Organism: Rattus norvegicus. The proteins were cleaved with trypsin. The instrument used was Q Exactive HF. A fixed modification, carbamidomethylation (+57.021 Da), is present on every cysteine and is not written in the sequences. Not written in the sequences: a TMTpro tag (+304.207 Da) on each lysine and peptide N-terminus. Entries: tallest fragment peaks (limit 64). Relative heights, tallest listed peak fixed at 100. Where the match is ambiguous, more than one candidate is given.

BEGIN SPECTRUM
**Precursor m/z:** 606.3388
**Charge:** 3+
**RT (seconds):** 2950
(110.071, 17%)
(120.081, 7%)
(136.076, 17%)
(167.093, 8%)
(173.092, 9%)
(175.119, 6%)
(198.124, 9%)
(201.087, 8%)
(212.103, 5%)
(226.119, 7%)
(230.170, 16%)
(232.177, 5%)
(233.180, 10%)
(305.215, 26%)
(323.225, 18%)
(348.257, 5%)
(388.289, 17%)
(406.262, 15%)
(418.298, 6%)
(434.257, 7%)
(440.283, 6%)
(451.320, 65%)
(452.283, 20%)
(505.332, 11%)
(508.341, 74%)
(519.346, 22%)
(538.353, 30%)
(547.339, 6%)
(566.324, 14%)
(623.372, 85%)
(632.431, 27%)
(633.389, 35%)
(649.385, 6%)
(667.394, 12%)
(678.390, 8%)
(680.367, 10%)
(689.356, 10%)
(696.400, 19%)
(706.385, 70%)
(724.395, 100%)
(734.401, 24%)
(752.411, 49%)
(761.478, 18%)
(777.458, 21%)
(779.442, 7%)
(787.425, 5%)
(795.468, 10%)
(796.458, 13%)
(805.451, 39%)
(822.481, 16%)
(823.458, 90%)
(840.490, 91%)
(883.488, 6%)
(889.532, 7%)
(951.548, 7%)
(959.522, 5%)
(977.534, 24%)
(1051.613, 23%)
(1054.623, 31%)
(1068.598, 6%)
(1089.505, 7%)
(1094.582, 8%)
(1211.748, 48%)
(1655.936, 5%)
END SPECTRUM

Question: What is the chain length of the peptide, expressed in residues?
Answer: It has 10 residues.

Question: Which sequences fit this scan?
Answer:
1. TLLEQNM[+15.9949]ESK (confident, 99%)

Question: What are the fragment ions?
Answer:
305.215	whole tag
406.262	b(1)
451.320	y(1)
519.346	b(2)
538.353	y(2)
632.431	b(3)
649.385	y(3)-H2O
667.394	y(3)
761.478	b(4)
889.532	b(5)

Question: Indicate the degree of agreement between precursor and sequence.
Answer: The mass error is +2.7 ppm, as the calculated m/z is 606.3372.